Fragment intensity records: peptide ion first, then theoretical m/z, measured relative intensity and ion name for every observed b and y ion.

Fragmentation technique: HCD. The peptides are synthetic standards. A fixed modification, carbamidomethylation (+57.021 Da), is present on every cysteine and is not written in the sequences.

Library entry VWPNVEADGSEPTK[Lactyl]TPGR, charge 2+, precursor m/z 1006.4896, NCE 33
[828.457:100] = y7
[1101.553:87] = y10
[1287.618:64] = y12
[1416.660:58] = y13
[1216.580:56] = y11
[329.193:54] = y3
[175.119:53] = y1
[430.241:39] = y4
[1726.824:33] = y16
[1515.729:27] = y14
[957.500:27] = y8
[286.155:22] = b2
[1044.532:17] = y9
[630.357:10] = y5
[863.916:10] = y16++

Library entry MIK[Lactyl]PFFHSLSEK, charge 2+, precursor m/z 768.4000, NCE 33
[1091.552:100] = y9
[445.248:28] = b3
[646.338:20] = y10++
[1291.668:18] = y10
[700.362:17] = y6
[546.280:15] = y9++
[563.304:13] = y5
[847.431:12] = y7
[994.499:10] = y8
[245.132:10] = b2
[363.187:5] = y3
[147.113:5] = y1
[476.271:3] = y4
[276.155:2] = y2
[497.753:2] = y8++
[1404.752:1] = y11

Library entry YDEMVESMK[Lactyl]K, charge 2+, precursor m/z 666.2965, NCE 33
[279.098:100] = b2
[694.344:83] = y5
[793.412:82] = y6
[408.140:78] = b3
[347.229:59] = y2
[565.301:58] = y4
[924.453:49] = y7
[1053.495:44] = y8
[1168.522:36] = y9
[478.269:21] = y3
[147.113:21] = y1
[539.181:10] = b4
[638.249:2] = b5

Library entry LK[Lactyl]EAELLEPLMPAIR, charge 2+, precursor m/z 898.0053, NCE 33
[797.470:100] = y7
[1039.597:46] = y9
[926.513:42] = y8
[314.207:34] = b2
[1481.803:31] = y13
[1152.681:30] = y10
[456.293:29] = y4
[443.250:22] = b3
[1352.761:19] = y12
[175.119:16] = y1
[1281.724:16] = y11
[514.287:10] = b4
[643.330:9] = b5
[756.414:7] = b6
[587.333:6] = y5
[869.498:4] = b7
[288.203:3] = y2
[1339.718:3] = b11
[700.417:1] = y6

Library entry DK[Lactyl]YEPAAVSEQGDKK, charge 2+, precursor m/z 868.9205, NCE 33
[1129.585:100] = y11
[316.150:72] = b2
[479.214:36] = b3
[791.389:21] = y7
[1421.691:20] = y13
[1258.627:19] = y12
[961.495:12] = y9
[565.296:12] = y11++
[890.458:11] = y8
[575.315:7] = y5
[1032.532:7] = y10
[608.256:6] = b4
[275.208:5] = y2
[447.256:5] = y4
[704.357:5] = y6
[147.113:4] = y1
[847.383:2] = b7
[946.452:2] = b8
[390.235:1] = y3
[811.407:1] = y14++
[711.349:1] = y13++
[481.251:1] = y9++

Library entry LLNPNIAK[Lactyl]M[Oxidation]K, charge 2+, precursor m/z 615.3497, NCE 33
[889.481:100] = y7
[227.175:59] = b2
[445.244:46] = y7++
[147.113:40] = y1
[1003.524:35] = y8
[565.301:33] = y4
[341.218:22] = b3
[678.385:22] = y5
[792.428:20] = y6
[294.148:14] = y2
[494.264:13] = y3

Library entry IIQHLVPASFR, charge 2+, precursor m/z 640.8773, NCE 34
[577.309:100] = y5
[789.462:79] = y7
[676.378:71] = y6
[926.521:61] = y8
[1054.579:28] = y9
[463.764:25] = y8++
[175.119:21] = y1
[492.293:18] = b4
[227.175:15] = b2
[605.377:14] = b5
[355.234:8] = b3
[704.445:8] = b6
[584.335:6] = y10++
[527.793:4] = y9++
[395.235:3] = y7++
[480.257:3] = y4
[409.219:2] = y3
[1167.663:1] = y10
[322.187:1] = y2

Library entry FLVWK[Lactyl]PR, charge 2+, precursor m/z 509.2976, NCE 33
[757.436:100] = y5
[658.367:90] = y4
[261.160:54] = b2
[472.288:33] = y3
[272.172:31] = y2
[175.119:18] = y1
[870.520:14] = y6
[329.687:5] = y4++

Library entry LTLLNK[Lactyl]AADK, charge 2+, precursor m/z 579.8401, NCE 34
[831.457:100] = y7
[718.373:85] = y6
[944.541:84] = y8
[215.139:44] = b2
[1045.589:34] = y9
[604.330:27] = y5
[404.214:26] = y4
[333.177:16] = y3
[147.113:16] = y1
[262.140:10] = y2
[328.223:7] = b3
[472.774:5] = y8++
[416.232:4] = y7++